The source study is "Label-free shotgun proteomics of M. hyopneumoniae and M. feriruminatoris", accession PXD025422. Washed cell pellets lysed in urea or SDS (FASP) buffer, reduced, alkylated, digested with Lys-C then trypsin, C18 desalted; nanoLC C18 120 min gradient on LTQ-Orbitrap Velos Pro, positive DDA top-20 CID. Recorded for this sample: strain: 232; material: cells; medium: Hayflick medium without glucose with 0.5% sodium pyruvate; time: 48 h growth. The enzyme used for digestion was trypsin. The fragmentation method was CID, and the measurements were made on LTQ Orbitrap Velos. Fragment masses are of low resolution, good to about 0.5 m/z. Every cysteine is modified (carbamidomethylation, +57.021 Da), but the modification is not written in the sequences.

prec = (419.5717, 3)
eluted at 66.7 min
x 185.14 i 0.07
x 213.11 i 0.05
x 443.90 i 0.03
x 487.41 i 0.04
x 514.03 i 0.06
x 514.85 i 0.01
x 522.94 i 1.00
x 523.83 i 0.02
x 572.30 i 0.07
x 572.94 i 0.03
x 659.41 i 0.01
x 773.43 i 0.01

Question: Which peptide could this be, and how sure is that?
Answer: LVASLNFDHLK [99%]

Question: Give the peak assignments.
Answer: 185.14 (a2), 213.11 (b2), 443.90 (y7++), 487.41 (y8++), 514.03 (y9-H2O++), 522.94 (y9++), 572.30 (y10++), 659.41 (y5), 773.43 (y6)

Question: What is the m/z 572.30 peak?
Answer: The ion y10++ gives the peak at m/z 572.30; it corresponds to the last 10 residues (VASLNFDHLK), charge 2+.